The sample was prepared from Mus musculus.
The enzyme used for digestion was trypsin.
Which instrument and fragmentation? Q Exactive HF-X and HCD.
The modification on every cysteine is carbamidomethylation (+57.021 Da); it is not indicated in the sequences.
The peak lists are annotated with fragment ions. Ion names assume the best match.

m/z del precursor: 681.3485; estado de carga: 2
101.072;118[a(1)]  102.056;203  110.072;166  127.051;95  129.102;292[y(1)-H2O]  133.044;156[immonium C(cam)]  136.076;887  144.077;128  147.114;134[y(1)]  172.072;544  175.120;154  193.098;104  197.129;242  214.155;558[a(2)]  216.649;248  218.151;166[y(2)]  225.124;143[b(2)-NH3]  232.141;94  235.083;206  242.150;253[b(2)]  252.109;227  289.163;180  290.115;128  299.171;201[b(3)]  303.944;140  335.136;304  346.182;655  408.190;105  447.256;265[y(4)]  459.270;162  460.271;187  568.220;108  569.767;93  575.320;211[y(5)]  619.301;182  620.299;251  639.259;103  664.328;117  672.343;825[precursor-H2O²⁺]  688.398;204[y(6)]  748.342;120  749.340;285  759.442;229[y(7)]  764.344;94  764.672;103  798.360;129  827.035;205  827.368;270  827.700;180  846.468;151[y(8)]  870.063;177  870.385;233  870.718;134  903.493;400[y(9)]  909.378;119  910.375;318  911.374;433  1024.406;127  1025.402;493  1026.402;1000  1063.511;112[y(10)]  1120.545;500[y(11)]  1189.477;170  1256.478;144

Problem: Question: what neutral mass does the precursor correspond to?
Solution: That works out to 1360.682 Da: (m/z − 1.00728) × 2.

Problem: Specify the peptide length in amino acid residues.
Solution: Residue count: 13.

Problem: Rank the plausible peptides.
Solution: QLGCGSALQTQAK, probability 0.99

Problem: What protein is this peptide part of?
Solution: Scavenger receptor cysteine-rich type 1 protein M130 (Cd163, Q2VLH6), residues 412 to 424.

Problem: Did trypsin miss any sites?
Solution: No.

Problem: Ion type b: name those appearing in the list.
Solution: b2 and b3.